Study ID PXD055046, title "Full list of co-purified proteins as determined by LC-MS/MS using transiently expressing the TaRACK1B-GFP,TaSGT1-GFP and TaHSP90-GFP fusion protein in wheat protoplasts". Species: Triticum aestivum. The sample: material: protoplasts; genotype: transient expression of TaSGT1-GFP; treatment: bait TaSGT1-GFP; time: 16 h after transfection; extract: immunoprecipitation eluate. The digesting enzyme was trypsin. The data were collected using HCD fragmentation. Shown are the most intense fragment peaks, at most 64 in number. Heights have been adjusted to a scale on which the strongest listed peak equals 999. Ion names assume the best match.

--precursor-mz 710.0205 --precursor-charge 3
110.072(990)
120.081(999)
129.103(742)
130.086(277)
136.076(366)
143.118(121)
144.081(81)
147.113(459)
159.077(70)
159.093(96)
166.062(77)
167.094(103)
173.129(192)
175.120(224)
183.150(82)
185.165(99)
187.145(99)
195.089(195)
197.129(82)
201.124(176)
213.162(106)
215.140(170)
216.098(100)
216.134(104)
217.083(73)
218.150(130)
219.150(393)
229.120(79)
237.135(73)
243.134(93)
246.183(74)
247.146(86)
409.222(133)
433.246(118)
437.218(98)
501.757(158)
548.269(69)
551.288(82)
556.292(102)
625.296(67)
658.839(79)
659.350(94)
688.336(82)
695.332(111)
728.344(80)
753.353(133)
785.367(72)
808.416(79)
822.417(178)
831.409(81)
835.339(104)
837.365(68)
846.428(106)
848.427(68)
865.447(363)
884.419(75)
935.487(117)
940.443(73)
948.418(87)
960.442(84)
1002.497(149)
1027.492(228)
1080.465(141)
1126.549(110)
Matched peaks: 147.113 y1; 218.150 y2; 433.246 y4; 548.269 y5; 695.332 y6; 808.416 y7; 865.447 y8; 1002.497 y9; 501.757 y9²⁺; 551.288 y10²⁺; 846.428 y16²⁺; 243.134 b2; 437.218 b4; 728.344 b7; 1027.492 b10; 1126.549 b11; 848.427 b16²⁺; 129.103 y1-H2O; 130.086 y1-NH3; 201.124 y2-NH3; 215.140 a2; 409.222 a4; 167.094 internal-GH-CO; 195.089 internal-GH; 216.098 internal-TN; 217.083 internal-DT; 237.135 internal-VH; 110.072 H immonium; 120.081 F immonium
Top candidate: LEGHFGSLADVHGLFDTNAK (99%)
Modifications: none
Chemical formula: C95H142N26O30
Cleavages seen: 12 of 19
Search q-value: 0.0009
Neutral mass: 2127.040 Da